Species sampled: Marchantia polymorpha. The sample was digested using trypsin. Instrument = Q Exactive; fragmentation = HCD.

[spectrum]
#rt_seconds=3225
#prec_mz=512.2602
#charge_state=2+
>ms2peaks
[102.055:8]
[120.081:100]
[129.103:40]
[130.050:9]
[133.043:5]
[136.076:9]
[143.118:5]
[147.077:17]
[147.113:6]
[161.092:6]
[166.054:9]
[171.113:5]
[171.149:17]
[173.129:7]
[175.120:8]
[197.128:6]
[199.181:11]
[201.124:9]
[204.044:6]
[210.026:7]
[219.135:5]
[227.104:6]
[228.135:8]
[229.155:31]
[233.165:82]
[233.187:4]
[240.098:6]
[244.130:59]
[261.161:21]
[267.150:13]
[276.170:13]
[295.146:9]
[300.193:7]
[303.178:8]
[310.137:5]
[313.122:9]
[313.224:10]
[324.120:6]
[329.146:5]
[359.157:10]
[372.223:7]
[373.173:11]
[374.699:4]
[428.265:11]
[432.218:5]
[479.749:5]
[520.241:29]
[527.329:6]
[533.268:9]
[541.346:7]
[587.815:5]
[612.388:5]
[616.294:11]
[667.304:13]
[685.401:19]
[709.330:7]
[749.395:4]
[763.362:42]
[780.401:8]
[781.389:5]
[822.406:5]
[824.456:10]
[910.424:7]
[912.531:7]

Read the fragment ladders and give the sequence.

Precursor m/z 512.2602 at 2+ works out to 1022.506 Da neutral mass.

y series, C-terminal residue first, counted from water plus a proton (19.018):
y1 147.077: +128.059 = Q
y2 244.130: +97.053 = P
y3 359.157: +115.027 = D
y5 616.294: +257.137 = tentatively E + K, or R + T, order unknown
y6 763.362: +147.068 = F
y7 910.424: +147.062 = F
Step from the last y ion to MH+: 113.09 = L/I

b series, read from the N-terminus, beginning at a proton (1.007):
b2 261.161: +260.154 = tentatively F + L/I, order unknown
b? 780.401: +519.240 = unidentified residues
Step from the last b ion to MH+ less water: 225.10 = tentatively P + Q, order unknown

The steps fix LFF[257.137 Da]DPQ, where a mass stands for residues that they leave open. Each L may be isoleucine.

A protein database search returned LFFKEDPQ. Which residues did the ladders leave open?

257.137: KE, 257.138 by calculation
Calculated mass 1022.507 Da; observed 1022.506 Da.

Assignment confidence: 0.99
Ion assignments:
147.08 y1
244.13 y2
359.16 y3
616.29 y5
763.36 y6
910.42 y7
261.16 b2
780.40 b6
130.05 y1-NH3
227.10 y2-NH3
233.17 a2
267.15 internal FF-CO
276.17 internal FK
295.15 internal FF
373.17 internal KED
520.24 internal FKED
102.06 immonium E
120.08 immonium F